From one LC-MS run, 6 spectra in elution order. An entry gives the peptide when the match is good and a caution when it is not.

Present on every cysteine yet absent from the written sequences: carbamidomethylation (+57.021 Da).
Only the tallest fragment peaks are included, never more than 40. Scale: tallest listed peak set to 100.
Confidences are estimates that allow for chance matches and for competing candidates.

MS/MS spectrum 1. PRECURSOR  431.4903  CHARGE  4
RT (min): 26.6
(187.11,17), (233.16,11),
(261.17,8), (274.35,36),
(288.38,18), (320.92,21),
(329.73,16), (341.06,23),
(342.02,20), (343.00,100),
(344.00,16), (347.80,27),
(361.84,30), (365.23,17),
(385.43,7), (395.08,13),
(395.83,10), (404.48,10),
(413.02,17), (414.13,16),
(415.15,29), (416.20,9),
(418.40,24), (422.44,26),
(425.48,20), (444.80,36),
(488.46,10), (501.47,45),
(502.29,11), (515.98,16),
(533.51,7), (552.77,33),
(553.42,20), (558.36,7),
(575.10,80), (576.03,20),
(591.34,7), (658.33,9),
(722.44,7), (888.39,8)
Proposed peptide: KHVPIFITEAM(ox)VGHK (prob. 90%)
Molecular formula: C79H127N21O20S
Precursor error: +2.0 ppm
Bond coverage: 6 of 14
Labelled peaks:
ion	m/z
b5^2+	288.38
y6^2+	329.73
y3	341.06
b6^2+	361.84
b3	365.23
b7^2+	418.40
y8^2+	444.80
y9^2+	501.47
b9^2+	533.51
b5-17	558.36
y10^2+ or b5	575.10
y6	658.33
b6	722.44
y8	888.39

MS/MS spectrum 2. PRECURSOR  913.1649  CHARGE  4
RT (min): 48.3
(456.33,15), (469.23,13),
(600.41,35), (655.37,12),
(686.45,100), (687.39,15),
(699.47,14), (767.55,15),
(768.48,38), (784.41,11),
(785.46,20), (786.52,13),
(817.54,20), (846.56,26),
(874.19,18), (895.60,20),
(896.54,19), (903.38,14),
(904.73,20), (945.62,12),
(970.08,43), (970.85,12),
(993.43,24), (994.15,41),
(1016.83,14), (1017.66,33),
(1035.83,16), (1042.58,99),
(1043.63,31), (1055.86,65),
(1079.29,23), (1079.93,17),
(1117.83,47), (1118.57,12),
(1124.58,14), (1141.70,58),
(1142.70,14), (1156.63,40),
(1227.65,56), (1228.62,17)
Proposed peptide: ASAADADAAEADAAELHPYGADSYRGDNPPAGYEIK (prob. 60%)
Labelled peaks:
ion	m/z
b6-18	469.23
b8-18	655.37
y28^3+	993.43
y19^2+	1035.83
b22^2+	1042.58

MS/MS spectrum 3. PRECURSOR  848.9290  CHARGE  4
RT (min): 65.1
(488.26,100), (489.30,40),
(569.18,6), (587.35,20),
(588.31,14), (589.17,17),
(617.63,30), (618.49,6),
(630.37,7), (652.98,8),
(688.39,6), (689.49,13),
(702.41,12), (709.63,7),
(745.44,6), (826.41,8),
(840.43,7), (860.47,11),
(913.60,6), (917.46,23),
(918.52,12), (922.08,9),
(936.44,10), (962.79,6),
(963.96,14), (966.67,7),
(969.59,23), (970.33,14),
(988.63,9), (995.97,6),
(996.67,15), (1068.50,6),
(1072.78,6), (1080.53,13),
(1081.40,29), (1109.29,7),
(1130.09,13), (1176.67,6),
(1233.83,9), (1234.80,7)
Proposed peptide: SVAMTEAQLKAEAEGAESTAIAGPINYTVTVGGR (prob. 90%)
Molecular formula: C144H238N40O52S
Precursor error: -1.8 ppm
Bond coverage: 7 of 33
Labelled peaks:
ion	m/z
y11^2+	589.17
y12^2+	617.63
b12^2+	630.37
y13^2+	652.98
y7	689.49
y14^2+	709.63
b9-18	913.60
y9	966.67
b20^2+	988.63
b22^2+	1080.53
b23^2+	1109.29
y11	1176.67
y12	1233.83
y12 M+1	1234.80

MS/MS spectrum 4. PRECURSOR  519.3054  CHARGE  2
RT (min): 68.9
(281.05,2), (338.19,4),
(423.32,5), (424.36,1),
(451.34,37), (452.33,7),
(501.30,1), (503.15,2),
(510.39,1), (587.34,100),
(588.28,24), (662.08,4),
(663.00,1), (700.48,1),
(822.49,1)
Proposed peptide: (pyro)-QILLPTDVR (prob. 90%)
Molecular formula: C47H80N12O14
Precursor error: +4.4 ppm
Bond coverage: 2 of 8
Labelled peaks:
ion	m/z
b3	338.19
a4	423.32
b4	451.34
b4 M+1	452.33
y5	587.34
y5 M+1	588.28

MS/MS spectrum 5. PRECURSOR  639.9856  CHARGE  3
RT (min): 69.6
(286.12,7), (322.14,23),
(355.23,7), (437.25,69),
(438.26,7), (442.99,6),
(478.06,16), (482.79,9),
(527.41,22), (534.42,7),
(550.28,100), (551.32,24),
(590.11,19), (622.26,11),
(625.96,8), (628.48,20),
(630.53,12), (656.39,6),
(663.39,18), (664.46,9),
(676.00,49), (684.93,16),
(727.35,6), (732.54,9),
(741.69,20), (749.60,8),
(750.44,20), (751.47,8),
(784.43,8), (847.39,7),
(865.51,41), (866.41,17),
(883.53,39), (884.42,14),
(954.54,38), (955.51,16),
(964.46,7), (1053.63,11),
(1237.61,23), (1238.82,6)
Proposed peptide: VPGDVGMAGVAVDSILDM(ox)R (prob. 99%)
Molecular formula: C80H136N22O28S2
Precursor error: +0.7 ppm
Bond coverage: 11 of 18
Labelled peaks:
ion	m/z
y2	322.14
y3	437.25
y3 M+1	438.26
b11^2+	478.06
y8^2+	482.79
b12^2+	527.41
y4	550.28
y4 M+1	551.32
b14^2+	628.48
b7	656.39
y5	663.39
y5 M+1	664.46
b15-18^2+	676.00
b15^2+	684.93
b8	727.35
b16-18^2+ or y6-18	732.54
b16^2+	741.69
y6	750.44
y6 M+1	751.47
b9	784.43
y7-18	847.39
y7	865.51
y7 M+1	866.41
b10	883.53
b10 M+1	884.42
b11	954.54
b11 M+1	955.51
y8	964.46
b12	1053.63
b14-18	1237.61

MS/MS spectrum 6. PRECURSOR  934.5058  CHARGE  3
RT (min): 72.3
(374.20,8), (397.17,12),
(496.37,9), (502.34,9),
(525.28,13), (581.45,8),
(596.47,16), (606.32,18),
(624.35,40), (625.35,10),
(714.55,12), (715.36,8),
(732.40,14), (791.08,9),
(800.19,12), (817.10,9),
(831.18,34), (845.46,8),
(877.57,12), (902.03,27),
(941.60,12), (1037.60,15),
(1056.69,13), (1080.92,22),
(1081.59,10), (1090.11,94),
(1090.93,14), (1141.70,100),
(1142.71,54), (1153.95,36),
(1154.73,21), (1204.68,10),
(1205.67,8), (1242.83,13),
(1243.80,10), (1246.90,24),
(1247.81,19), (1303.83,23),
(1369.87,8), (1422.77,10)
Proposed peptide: VPLGEGAPGVLVDFAHTPQAISSALAGAR (prob. 90%)
Molecular formula: C125H201N35O38
Precursor error: +3.0 ppm
Bond coverage: 11 of 28
Labelled peaks:
ion	m/z
y4	374.20
b5	496.37
a6	525.28
a7	596.47
b7-18	606.32
b7	624.35
b7 M+1	625.35
y8-18	714.55
y8	732.40
b17^2+	831.18
y9	845.46
b10	877.57
y12	1141.70
y12 M+1	1142.71
y24^2+	1153.95
b13	1204.68
b13 M+1	1205.67
y13	1242.83
y13 M+1	1243.80
y26^2+	1246.90
b15	1422.77

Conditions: The origin of the sample is Cutibacterium granulosum DSM 20700. The digesting enzyme was trypsin. Recorded with CID fragmentation (instrument: Orbitrap Fusion Lumos). Fragment tolerance: 0.5 m/z.